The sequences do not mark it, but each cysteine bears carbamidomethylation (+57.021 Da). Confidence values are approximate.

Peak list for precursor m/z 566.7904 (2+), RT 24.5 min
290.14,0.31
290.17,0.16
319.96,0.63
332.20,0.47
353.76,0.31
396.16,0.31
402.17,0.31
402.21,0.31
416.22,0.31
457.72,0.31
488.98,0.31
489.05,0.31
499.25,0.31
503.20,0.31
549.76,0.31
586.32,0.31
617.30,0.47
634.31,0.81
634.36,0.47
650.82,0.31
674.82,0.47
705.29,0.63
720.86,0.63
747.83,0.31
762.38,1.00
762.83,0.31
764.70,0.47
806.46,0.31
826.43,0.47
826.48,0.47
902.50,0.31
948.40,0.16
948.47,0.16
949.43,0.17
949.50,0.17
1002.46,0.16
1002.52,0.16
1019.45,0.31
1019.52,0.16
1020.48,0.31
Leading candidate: IAWQSNTANK
Posterior probability: 0.99
Other possibilities: n/a
Mods: none
Monoisotopic mass: 1131.5673 Da
Error: -0.9 ppm
Cleavages seen: 6 of 9
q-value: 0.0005
Observed mass: 1131.566 Da
Peak labels:
332.20 y_3
416.22 y_4-NH3
499.25 b_4
586.32 b_5
617.30 y_6-NH3
634.31 y_6
762.38 y_7
948.47 y_8
1002.46 y_9-NH3
1019.52 y_9

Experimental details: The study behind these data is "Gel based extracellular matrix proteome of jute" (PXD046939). Sample: Corchorus olitorius. Sample conditions: strain: O-4; material: seedling. Peptides were generated by digestion with trypsin. The experiment used TripleTOF 6600 as its mass spectrometer.